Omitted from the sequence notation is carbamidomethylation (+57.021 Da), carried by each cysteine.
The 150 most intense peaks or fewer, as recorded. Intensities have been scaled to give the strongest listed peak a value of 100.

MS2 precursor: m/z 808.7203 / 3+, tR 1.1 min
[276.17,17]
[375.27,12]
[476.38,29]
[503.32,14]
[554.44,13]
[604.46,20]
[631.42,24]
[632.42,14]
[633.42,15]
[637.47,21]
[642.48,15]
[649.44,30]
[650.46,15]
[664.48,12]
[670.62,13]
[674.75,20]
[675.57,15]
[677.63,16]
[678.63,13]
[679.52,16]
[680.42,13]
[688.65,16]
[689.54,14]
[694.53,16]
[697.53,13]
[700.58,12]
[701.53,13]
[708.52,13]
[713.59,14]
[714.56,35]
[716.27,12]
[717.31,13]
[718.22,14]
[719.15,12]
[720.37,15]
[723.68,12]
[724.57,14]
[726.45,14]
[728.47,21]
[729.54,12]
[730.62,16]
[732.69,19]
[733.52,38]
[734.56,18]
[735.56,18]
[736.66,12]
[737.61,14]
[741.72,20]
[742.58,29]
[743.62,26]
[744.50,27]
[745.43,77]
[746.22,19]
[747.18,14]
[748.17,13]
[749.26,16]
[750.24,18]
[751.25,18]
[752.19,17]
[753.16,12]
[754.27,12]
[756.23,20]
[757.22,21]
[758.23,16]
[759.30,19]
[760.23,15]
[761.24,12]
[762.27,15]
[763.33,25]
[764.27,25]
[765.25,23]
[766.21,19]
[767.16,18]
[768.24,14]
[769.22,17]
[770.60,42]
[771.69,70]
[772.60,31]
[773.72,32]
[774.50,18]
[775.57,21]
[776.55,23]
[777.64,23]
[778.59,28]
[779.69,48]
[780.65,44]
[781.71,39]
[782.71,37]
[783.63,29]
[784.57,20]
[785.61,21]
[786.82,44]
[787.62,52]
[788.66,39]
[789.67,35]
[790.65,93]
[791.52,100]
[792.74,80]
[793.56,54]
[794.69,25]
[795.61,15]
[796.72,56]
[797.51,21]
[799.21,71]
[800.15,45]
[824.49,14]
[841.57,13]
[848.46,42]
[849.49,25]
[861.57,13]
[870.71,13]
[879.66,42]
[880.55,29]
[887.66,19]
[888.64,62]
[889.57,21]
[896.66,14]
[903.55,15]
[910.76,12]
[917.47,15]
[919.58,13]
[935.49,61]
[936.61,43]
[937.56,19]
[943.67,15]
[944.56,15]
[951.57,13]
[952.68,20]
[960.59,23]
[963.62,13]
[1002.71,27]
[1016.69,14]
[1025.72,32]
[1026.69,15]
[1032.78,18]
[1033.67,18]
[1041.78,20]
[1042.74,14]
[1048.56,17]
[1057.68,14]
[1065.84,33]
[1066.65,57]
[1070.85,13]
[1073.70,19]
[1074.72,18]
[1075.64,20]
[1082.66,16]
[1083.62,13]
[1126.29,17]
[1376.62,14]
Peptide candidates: none found

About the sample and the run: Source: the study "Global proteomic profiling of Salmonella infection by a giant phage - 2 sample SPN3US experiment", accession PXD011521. Cleaved with trypsin. Measurements were performed with LTQ Orbitrap Velos as the instrument. MS2 resolution: low (0.5 m/z tolerance).